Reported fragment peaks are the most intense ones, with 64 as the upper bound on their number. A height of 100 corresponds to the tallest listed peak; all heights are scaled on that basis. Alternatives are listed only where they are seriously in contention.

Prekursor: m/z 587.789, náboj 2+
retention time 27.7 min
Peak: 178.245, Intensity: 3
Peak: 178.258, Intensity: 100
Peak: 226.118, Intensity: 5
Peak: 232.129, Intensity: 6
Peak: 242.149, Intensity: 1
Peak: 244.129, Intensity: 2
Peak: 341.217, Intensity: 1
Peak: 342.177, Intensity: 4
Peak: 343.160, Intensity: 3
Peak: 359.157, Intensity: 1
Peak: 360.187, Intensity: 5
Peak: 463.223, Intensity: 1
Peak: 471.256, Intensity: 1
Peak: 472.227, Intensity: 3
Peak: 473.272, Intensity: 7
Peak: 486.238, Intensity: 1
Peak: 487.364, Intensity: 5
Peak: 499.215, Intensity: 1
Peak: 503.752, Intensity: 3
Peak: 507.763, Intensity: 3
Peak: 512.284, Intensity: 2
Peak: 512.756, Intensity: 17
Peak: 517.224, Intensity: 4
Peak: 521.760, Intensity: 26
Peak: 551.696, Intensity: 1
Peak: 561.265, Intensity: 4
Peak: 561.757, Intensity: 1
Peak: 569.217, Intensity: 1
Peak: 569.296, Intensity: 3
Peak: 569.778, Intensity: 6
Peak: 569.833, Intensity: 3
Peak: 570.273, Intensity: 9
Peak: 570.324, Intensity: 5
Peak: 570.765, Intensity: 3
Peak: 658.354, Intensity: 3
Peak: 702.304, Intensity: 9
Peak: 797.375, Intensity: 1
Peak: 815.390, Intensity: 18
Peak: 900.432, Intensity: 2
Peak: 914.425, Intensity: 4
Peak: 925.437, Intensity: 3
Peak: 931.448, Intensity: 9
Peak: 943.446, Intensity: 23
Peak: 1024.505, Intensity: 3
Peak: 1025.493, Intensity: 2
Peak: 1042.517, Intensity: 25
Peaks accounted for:
y2 +VN: 232.129
y3 +Q: 360.187
y4 +I: 473.272
y6 +GQ: 658.354
y9 +DGT: 931.448
b2 +DK: 244.129
b3 +D: 359.157
b5 +GT: 517.224
b7 +GQ: 702.304
b8 +I: 815.390
b9 +Q: 943.446
b9^2: 472.227
b10 +V: 1042.517
b10^2: 521.760
y3-18: 342.177
y3-17: 343.160
y9-17: 914.425
b2-18: 226.118
b5-18: 499.215
b8-18: 797.375
b9-18: 925.437
b9-18^2: 463.223
b10-18: 1024.505
b10-17: 1025.493
b10-18^2: 512.756
internal QI: 242.149
internal IQV: 341.217
Ranked matches:
* DKDGTGQIQVN (prob. 0.99)
Modified residues: none | Elemental formula: C47H79N15O20 | Explained intensity: 55% | From protein: Calpain small subunit 1 (CAPNS1, P04632) | Residues: 247-257 | Observed mass: 1173.563 Da

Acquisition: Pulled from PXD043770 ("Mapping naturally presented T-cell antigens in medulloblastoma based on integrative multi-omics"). Organism(s): Homo sapiens. Experimental condition: material: brain tumor tissue; clinical group: medulloblastoma; extract: HLA class I immunoprecipitation (W6/32). Protease: none. Setup: Orbitrap Fusion Lumos, CID.